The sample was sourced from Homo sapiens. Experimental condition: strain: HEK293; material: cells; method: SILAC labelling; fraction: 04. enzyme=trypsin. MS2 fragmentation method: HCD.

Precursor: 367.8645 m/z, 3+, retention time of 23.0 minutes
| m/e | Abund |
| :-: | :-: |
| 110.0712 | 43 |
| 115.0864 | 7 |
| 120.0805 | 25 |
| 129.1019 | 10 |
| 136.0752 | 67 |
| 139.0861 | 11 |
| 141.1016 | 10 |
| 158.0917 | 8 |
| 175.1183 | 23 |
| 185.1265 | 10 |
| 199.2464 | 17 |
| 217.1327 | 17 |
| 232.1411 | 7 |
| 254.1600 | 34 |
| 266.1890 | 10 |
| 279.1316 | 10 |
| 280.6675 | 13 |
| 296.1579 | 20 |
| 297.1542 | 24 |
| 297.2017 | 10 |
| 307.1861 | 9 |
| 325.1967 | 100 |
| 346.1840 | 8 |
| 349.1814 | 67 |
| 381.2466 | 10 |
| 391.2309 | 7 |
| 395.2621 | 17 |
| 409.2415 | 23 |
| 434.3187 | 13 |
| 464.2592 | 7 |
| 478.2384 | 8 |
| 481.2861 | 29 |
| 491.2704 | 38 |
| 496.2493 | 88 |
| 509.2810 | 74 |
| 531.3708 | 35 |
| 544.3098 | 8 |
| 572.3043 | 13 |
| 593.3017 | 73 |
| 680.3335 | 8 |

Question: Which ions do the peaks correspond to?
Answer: 120.08 [imm. F], 158.09 [y1-NH3], 175.12 [y1], 254.16 [b2], 297.15 [y5(2+)], 297.20 [a3], 307.19 [b3-H2O], 325.20 [b3], 349.18 [y3], 478.24 [y4-H2O], 481.29 [a5], 491.27 [b5-H2O], 496.25 [y4], 509.28 [b5], 593.30 [y5], 680.33 [y6]

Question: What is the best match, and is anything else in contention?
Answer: RPAPSPFSSR
Estimated confidence: 99%